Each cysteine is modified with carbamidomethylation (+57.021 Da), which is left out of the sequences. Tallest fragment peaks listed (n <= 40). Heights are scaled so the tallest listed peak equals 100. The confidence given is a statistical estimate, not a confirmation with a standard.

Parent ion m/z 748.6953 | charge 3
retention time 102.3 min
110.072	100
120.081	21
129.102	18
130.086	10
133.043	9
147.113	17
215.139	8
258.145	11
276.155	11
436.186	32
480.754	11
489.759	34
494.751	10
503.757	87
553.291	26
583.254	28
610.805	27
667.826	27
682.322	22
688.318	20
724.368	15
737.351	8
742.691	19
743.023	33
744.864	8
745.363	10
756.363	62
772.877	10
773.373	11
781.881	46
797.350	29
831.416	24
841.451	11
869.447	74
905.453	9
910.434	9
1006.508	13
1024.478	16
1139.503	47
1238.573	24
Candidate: ELGRNGEIHVDNIDVFCEK (0.99)
PTMs: only the fixed ones
Chemical formula: C95H150N28O33S
Calculated mass: 2243.0641 Da
Bond coverage: 12 of 18
Source protein: Probable imidazolonepropionase (AMDHD1, Q96NU7)
Position in protein: 217-235
Precursor neutral mass: 2243.064 Da
Order not shown by the fragments: E1-E7
Fragment annotation:
110.072	imm(H)
120.081	imm(F)
129.102	y1-18
130.086	y1-17
133.043	imm(C(cam))
147.113	y1
215.139	a2
258.145	y2-18
276.155	y2
436.186	y3
494.751	b9-18^2
503.757	b9^2
553.291	b10^2
583.254	y4
610.805	b11^2
667.826	b12^2
682.322	y5
688.318	y11^2
724.368	b13^2
742.691	parent-18^3
743.023	parent-17^3
744.864	y12^2
745.363	y12^2 13C
756.363	b7
772.877	b14-18^2
773.373	b14-17^2
781.881	b14^2
797.350	y6
831.416	b15^2
841.451	a8
869.447	b8
910.434	y7
1006.508	b9
1024.478	y8
1139.503	y9
1238.573	y10

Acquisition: The sample derives from Homo sapiens. The digestion used trypsin. The data were collected using HCD fragmentation.